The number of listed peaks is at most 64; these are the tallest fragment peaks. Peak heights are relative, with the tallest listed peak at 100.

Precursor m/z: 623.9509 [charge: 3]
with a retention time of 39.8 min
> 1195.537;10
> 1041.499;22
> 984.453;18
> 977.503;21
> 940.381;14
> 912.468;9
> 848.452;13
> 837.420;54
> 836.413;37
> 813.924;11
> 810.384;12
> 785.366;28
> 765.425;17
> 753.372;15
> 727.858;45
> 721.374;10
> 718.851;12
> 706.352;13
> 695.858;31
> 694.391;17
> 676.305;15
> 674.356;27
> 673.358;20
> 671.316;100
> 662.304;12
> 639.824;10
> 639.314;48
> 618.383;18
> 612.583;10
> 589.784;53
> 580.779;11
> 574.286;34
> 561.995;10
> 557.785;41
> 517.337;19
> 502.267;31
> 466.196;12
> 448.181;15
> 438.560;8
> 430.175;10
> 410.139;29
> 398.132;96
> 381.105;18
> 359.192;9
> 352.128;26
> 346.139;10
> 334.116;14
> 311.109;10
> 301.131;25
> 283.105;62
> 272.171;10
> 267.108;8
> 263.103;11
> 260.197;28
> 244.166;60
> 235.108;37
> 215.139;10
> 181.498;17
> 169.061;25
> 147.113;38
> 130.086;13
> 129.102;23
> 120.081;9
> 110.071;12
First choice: EGNDLYHEM[Oxidation]M[Oxidation]TTGVIK (99%)
PTMs: oxidation on M9 and oxidation on M10; Error: +1.3 ppm; Explained intensity: 58%; Backbone bonds with an ion: 11 of 15; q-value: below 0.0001; Protein match: ATP synthase subunit beta (ATPB, A0A125YYY5); Location: 263-278; Species: Toxoplasma gondii; Measured neutral mass: 1868.831 Da; Residues the ladder does not order: E1-N3, T12-V14
Matched peaks: 671.316 y_11++, 398.132 b_4-H2O+, 283.105 b_3-H2O+, 589.784 y_10++, 639.314 y_11-CH4SO++, 727.858 y_12++, 557.785 y_10-CH4SO++, 147.113 y_1+, 695.858 y_12-CH4SO++, 260.197 y_2+, 785.366 y_13++, 301.131 internal-YH, 169.061 b_2-H2O+, 129.102 y_1-H2O+, 1041.499 y_9+, 977.503 y_9-CH4SO+, 517.337 y_5+, 618.383 y_6+, 765.425 y_7+, 753.372 y_13-CH4SO++, 940.381 b_8-H2O+, 130.086 y_1-NH3+, 848.452 y_8-CH4SO+, 662.304 y_11-H2O++, 718.851 y_12-H2O++, 110.071 imm. H, 580.779 y_10-H2O++, 430.175 internal-YHE, 912.468 y_8+, 359.192 internal-TTGV, 267.108 internal-HE

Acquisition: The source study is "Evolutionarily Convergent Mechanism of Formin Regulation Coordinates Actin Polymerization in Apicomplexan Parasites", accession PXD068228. Origin (species): Toxoplasma gondii ME49. Experimental condition: strain: ME49; extract: in-gel tryptic digest. The protein sample was treated with trypsin for digestion. The mass spectrometer was Orbitrap Eclipse.